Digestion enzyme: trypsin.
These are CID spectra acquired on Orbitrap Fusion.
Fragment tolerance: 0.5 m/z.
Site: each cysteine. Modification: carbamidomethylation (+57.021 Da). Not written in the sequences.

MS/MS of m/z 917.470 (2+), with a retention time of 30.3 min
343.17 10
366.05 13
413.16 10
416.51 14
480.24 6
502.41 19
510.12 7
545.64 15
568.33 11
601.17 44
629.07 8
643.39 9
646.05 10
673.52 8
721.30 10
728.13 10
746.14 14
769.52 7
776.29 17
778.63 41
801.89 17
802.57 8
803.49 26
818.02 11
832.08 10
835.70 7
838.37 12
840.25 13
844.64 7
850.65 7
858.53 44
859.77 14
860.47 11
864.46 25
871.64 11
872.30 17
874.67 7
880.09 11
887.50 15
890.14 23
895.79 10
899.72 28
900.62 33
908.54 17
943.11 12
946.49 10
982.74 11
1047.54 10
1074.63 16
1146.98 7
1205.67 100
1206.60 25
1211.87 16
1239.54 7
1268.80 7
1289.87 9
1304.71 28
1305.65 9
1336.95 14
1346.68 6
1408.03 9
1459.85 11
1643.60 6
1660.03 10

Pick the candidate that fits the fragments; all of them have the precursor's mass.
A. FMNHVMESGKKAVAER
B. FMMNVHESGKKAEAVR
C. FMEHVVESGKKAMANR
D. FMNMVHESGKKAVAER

Select A (FMNHVMESGKKAVAER). Tally of matched b and y ions: 13 for A, 9 for B, 7 for C and 11 for D.

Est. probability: 99%
Fragment ions: {"673.52": "y6", "769.52": "y14-H2O^2", "778.63": "y14^2", "858.53": "y8", "872.30": "b7-NH3", "908.54": "parent-H2O^2", "1074.63": "y10", "1205.67": "y11", "1206.60": "y11 iso1", "1304.71": "y12", "1305.65": "y12 iso1", "1459.85": "b13"}